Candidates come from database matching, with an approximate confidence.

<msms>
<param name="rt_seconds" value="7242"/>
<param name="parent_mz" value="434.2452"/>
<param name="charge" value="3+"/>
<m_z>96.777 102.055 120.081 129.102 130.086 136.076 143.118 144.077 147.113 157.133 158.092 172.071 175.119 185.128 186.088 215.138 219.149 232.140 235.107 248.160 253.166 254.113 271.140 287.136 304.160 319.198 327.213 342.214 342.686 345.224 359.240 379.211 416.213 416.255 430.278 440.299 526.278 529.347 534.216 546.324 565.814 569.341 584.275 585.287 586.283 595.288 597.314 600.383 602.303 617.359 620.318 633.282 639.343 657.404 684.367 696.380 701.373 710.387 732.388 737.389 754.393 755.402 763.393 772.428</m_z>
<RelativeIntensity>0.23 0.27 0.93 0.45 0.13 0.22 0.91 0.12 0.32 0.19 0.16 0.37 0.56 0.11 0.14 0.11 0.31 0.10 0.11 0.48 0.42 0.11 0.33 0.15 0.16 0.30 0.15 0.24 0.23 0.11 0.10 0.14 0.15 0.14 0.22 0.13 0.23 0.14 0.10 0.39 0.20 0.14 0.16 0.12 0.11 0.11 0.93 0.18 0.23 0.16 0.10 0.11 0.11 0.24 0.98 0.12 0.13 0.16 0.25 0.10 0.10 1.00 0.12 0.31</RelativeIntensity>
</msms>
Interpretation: (+57.02)-LRLEDAINATK 70% / (+57.02)-LRIEDALNATK 15%
I/L variants: identical fragment masses.
Labelled peaks for the leading candidate:
- y1, 147.113
- y2, 248.160
- y3, 319.198
- y5, 546.324
- y6, 617.359
- y7, 732.388
- y10(2+), 565.814
- b2, 327.213
- b3, 440.299
- b4, 569.341
- b5, 684.367
- b5(2+), 342.686
- b6, 755.402
- y1-H2O, 129.102
- y1-NH3, 130.086
- y4-NH3, 416.213
- b6-H2O, 737.389
- a1, 143.118
- int(NAT), 287.136
- immonium E, 102.055

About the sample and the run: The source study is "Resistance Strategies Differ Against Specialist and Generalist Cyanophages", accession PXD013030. Conditions of this sample: organism: Synechococcus; treatment: cyanophage infection. Proteins were cut into peptides with trypsin. Precursors were fragmented using HCD; instrument: Q Exactive.